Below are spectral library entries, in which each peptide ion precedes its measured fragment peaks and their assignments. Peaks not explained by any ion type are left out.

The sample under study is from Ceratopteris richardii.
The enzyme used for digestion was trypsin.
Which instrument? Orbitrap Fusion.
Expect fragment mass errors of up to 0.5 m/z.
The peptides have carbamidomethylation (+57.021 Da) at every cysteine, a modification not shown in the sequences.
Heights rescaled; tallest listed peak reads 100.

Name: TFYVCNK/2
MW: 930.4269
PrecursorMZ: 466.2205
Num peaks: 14
221.12 35 a2+
249.14 22 b2+
342.21 3 y5++
412.19 7 b3+
413.21 2 b3+ iso1
415.83 3 y6++
421.12 7 y3+
457.43 21 prec-H2O++
511.30 3 b4+
520.25 11 y4+
521.26 2 y4+ iso1
671.30 1 b5+
683.24 100 y5+
684.26 31 y5+ iso1
ID confidence: almost certain